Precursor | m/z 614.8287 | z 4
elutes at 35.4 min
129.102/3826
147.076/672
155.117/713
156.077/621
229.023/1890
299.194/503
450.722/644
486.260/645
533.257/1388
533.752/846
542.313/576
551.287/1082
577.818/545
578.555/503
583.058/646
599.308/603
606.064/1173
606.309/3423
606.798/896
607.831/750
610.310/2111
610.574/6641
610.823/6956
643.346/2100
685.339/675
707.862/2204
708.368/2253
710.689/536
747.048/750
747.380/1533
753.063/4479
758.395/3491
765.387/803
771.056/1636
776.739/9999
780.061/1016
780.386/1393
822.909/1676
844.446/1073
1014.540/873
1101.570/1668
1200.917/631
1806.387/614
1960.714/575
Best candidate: KAQRLSQETEALGRSQGRLEAQ
Probability correct: 90%
Could also be: nothing close
Modifications: none; Elemental formula: C100H174N36O36; Error: -1.4 ppm; Matched intensity: 58%; Bond coverage: 10 of 21; Protein match: Nucleobindin-1 (NUCB1, Q02818); Precursor neutral mass: 2455.286 Da; Order not shown by the fragments: Q3-L5, S6-Q7, G13-A21
Annotation:
* 147.076 = y1
* 299.194 = b5++
* 551.287 = y10++
* 599.308 = y5-NH3
* 607.831 = y11++
* 610.574 = prec-NH3++++
* 610.823 = prec-NH3++++ isotope
* 643.346 = y12++
* 707.862 = y13++
* 708.368 = y13++ isotope
* 753.063 = y20+++
* 758.395 = y14++
* 776.739 = y21+++
* 822.909 = y15++
* 1101.570 = y10

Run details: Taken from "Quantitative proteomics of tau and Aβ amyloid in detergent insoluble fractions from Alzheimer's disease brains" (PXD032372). Derived from Homo sapiens. Recorded for this sample: material: frontal cortex; clinical group: Alzheimer's disease. Enzyme used for proteolysis: Lys-N. Acquisition: HCD on Orbitrap Eclipse.